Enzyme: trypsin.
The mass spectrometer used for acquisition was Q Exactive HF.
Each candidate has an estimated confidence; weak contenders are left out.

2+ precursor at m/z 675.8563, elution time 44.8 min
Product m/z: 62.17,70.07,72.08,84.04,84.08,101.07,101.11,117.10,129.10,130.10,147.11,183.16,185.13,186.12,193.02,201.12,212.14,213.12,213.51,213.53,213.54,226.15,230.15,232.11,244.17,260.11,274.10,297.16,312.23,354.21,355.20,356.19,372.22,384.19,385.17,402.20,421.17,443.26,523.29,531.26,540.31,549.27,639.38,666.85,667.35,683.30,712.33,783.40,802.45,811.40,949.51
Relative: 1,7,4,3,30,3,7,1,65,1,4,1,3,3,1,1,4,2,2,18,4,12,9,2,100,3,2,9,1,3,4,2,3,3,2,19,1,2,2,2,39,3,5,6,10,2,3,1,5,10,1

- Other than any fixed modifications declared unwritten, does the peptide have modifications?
  No reportable modification.

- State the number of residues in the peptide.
  Its length is 12 residues.

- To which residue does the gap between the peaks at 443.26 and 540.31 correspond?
  The peaks are 97.05 apart, matching proline (P) with residue mass 97.05.

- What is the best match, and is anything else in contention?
  KTGDFYVPAQPK (secure)

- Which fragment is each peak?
  immonium P = 70.07 | immonium V = 72.08 | immonium Q-17 = 84.04 | immonium K-17 = 84.08 | immonium Q = 101.07 | a1 = 101.11 | y1-18 = 129.10 | y1 = 147.11 | b2-18 = 212.14 | b2-17 = 213.12 | y2-18 = 226.15 | b2 = 230.15 | y2 = 244.17 | int. TGD = 274.10 | int. PAQ = 297.16 | y3-18 = 354.21 | y3-17 = 355.20 | y3 = 372.22 | b4-18 = 384.19 | b4-17 = 385.17 | b4 = 402.20 | int. TGDF = 421.17 | y4 = 443.26 | y5-17 = 523.29 | b5-18 = 531.26 | y5 = 540.31 | b5 = 549.27 | y6 = 639.38 | prec-18^2 = 666.85 | prec-17^2 = 667.35 | b6 = 712.33 | a7 = 783.40 | y7 = 802.45 | b7 = 811.40 | y8 = 949.51